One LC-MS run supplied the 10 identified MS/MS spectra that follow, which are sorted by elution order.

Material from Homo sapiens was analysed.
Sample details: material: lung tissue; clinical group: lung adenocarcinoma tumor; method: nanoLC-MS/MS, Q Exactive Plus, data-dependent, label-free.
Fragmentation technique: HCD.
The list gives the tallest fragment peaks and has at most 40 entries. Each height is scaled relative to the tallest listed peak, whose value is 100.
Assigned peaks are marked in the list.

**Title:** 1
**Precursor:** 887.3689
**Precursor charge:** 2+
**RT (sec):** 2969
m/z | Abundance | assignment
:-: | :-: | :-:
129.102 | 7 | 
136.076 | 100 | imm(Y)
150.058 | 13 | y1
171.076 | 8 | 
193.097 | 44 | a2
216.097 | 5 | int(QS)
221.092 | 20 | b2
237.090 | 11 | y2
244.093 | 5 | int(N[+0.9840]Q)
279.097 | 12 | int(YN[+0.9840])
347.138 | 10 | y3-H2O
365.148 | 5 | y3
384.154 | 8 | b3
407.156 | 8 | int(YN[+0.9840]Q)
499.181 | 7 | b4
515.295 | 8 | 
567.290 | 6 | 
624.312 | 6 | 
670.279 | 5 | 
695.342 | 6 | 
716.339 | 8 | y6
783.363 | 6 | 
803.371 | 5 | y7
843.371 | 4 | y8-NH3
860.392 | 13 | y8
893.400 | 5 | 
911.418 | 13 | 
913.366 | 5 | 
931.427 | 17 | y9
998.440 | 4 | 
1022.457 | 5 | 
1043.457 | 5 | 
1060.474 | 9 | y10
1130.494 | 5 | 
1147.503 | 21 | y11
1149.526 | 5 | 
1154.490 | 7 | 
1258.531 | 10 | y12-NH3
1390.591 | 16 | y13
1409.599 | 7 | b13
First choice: GYYN[+0.9840]QSEAGSHTLQSM - near certain
Molecular formula: C74H108N20O29S; Calculated monoisotopic mass: 1772.7312 Da; Matched intensity: 77%; Taxon: Homo sapiens

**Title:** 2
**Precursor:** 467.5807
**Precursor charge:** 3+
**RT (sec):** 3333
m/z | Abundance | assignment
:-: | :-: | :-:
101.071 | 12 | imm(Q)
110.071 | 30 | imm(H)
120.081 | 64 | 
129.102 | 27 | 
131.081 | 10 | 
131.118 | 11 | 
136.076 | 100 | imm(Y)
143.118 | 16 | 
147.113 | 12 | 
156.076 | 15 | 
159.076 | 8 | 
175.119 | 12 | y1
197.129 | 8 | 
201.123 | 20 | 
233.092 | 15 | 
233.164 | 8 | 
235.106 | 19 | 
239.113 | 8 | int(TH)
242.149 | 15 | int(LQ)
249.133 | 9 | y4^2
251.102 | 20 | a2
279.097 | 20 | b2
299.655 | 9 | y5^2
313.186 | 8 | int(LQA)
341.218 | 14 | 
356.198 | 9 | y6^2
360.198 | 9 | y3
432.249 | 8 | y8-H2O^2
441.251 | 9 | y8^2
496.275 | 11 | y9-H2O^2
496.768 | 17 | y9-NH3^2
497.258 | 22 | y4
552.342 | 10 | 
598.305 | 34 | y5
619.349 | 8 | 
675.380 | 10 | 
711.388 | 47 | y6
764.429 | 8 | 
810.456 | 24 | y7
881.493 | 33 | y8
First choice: YDLQAVLTHQGR - near certain
Molecular formula: C61H97N19O19; Calculated monoisotopic mass: 1399.7208 Da; Matched intensity: 62%; Taxon: Homo sapiens

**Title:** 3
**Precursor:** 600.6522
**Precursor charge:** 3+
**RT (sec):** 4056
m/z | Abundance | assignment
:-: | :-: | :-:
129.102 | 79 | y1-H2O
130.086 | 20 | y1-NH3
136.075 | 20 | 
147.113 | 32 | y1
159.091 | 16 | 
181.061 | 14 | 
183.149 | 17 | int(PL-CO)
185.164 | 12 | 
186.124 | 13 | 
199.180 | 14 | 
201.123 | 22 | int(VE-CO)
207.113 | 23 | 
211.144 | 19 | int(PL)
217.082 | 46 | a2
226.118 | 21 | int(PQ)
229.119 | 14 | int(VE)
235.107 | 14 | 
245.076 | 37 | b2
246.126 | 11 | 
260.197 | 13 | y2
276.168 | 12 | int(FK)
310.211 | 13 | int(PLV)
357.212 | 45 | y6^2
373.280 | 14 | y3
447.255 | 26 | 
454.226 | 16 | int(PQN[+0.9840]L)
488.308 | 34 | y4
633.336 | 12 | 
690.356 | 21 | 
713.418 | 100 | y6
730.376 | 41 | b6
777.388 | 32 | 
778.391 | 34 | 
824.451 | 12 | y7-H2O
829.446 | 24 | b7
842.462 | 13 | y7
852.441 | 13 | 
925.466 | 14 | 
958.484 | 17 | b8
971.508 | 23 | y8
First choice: DEFKPLVEEPQN[+0.9840]LIK - very likely
Molecular formula: C82H130N18O27; Calculated monoisotopic mass: 1798.9353 Da; Matched intensity: 70%; Taxon: Homo sapiens

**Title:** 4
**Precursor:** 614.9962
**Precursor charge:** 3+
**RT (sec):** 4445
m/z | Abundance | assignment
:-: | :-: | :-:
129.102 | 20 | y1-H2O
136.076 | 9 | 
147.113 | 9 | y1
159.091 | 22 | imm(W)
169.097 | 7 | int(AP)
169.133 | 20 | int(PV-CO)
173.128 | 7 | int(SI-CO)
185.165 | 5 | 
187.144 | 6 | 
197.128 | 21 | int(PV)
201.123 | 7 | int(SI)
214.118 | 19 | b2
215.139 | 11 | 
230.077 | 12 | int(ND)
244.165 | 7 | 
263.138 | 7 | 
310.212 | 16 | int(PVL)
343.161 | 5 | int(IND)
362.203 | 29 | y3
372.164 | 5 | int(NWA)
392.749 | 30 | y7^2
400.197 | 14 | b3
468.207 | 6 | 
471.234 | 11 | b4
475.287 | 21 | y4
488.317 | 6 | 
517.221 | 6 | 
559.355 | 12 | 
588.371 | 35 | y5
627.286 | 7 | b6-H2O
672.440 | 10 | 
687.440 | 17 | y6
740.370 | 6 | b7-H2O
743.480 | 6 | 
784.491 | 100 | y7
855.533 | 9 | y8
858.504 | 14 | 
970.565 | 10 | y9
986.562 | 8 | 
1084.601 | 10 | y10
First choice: VNWASSINDAPVLISQK via the M+1 peak - very likely
Molecular formula: C82H132N22O26; Calculated monoisotopic mass: 1840.9683 Da; Matched intensity: 81%; Taxon: Homo sapiens

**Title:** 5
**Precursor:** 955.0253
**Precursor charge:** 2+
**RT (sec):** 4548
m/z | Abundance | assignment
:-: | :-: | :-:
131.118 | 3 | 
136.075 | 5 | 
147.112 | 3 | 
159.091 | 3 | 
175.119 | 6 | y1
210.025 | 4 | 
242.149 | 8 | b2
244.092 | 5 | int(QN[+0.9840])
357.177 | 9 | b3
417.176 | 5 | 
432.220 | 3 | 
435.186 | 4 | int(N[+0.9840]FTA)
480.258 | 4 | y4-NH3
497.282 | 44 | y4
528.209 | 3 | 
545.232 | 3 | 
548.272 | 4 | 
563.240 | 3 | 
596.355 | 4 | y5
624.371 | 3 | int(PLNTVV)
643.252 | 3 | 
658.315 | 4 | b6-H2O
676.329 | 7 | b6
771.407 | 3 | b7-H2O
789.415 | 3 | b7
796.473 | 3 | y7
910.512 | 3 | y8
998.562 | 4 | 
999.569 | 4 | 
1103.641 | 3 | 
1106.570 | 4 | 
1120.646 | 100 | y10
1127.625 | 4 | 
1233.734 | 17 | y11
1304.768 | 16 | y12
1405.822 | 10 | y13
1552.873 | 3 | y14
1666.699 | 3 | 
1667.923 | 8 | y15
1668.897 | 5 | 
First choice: IQN[+0.9840]FTALPLNTVVPPQR - near certain
Molecular formula: C87H141N23O25; Calculated monoisotopic mass: 1908.0469 Da; Matched intensity: 79%; Taxon: Homo sapiens

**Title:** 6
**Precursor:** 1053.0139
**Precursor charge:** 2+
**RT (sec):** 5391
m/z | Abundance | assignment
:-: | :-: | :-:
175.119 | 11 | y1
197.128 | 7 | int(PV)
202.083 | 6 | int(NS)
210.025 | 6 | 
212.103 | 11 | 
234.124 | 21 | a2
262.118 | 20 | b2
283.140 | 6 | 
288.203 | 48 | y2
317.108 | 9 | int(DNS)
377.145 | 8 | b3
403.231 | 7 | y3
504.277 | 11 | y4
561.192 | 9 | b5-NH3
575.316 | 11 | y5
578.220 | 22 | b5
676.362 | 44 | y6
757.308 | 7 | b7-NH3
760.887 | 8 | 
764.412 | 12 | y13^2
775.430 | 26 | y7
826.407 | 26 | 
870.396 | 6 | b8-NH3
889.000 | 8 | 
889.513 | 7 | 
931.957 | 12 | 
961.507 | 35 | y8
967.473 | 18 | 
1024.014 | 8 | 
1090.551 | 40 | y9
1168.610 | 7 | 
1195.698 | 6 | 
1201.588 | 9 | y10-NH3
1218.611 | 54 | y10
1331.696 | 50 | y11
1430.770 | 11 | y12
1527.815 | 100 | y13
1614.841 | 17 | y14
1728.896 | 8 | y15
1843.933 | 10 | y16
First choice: NFDNSPVLQEWVTATDIR - near certain
Molecular formula: C93H141N25O31; Calculated monoisotopic mass: 2104.0225 Da; Matched intensity: 84%; Taxon: Homo sapiens

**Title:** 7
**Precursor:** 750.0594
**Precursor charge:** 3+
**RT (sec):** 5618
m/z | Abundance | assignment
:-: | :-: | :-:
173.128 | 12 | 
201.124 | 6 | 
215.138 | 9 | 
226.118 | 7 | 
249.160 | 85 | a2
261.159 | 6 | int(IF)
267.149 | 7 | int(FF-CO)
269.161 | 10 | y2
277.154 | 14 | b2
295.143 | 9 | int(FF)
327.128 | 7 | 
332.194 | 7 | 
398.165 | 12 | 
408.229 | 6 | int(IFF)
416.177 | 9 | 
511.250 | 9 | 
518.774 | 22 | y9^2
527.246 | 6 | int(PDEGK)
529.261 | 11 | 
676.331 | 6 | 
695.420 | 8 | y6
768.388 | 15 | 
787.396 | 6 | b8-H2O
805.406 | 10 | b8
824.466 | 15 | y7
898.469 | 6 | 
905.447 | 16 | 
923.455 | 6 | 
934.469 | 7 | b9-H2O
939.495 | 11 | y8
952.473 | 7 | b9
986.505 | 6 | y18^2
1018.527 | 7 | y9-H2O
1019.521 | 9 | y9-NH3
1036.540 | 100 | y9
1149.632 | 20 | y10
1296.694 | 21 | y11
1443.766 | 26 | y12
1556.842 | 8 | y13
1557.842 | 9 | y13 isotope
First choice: YLGN[+0.9840]ATAIFFLPDEGKLQHL - near certain
Molecular formula: C106H158N24O30; Calculated monoisotopic mass: 2247.1576 Da; Matched intensity: 76%; Taxon: Homo sapiens

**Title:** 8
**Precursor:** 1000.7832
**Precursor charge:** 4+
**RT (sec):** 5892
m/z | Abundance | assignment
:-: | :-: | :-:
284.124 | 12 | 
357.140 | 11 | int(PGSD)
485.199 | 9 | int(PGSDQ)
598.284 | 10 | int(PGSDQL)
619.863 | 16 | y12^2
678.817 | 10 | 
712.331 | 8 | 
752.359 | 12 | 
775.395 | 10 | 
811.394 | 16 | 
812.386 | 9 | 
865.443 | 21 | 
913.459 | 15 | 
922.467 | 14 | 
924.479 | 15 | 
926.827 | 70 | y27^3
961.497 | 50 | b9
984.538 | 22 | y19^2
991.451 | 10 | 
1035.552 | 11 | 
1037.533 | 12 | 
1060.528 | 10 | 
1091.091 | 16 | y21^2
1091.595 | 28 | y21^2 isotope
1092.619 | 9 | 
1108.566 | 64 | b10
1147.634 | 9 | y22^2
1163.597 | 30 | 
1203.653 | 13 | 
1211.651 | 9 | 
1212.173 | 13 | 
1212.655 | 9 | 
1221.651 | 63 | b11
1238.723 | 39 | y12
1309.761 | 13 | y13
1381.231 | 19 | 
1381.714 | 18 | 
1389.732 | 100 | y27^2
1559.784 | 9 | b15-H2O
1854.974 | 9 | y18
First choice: SVGIKDVFDFIPGSDQLNVISC[+57.0215]QGLAPSQGRPGLSLVK via the M+1 peak - very likely
Molecular formula: C177H288N48O55S; Calculated monoisotopic mass: 3998.0935 Da; Matched intensity: 64%; Taxon: Homo sapiens

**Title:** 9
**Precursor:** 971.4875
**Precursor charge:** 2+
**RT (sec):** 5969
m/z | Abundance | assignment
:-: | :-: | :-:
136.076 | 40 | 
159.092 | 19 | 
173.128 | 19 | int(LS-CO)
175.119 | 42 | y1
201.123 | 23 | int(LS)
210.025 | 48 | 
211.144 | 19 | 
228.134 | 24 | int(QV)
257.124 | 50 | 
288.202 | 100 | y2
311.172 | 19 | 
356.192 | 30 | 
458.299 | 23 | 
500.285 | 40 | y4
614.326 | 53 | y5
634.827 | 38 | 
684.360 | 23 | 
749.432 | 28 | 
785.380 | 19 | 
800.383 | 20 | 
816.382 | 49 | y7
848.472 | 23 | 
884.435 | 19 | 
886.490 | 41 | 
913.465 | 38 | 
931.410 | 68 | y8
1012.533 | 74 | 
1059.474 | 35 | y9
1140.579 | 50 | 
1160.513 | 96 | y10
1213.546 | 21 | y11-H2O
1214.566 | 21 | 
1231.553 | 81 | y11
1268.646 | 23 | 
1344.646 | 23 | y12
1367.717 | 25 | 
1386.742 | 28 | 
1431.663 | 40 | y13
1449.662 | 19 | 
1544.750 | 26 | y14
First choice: [+42.0106]-QQVLSLATQDSDNPDLR - very likely
Molecular formula: C80H132N24O32; Calculated monoisotopic mass: 1940.9439 Da; Matched intensity: 50%

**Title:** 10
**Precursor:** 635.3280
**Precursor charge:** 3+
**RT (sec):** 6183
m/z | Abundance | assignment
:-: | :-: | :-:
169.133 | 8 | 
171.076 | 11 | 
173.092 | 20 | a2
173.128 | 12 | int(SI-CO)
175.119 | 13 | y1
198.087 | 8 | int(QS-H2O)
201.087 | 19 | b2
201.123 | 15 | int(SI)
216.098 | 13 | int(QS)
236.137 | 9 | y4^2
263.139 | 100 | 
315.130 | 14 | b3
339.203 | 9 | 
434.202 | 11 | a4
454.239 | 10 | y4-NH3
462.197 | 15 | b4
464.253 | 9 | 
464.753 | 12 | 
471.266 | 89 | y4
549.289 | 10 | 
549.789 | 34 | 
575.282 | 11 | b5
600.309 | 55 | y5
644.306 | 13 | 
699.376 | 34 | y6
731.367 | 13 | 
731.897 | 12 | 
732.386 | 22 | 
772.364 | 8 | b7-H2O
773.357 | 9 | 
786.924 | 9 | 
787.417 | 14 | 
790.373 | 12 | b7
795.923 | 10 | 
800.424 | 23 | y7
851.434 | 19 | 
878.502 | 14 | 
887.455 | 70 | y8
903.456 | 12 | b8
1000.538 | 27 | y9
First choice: AENFIQSIISTVEPAQR via the M+1 peak - very likely
Molecular formula: C83H135N23O28; Calculated monoisotopic mass: 1901.9847 Da; Matched intensity: 60%; Taxon: Homo sapiens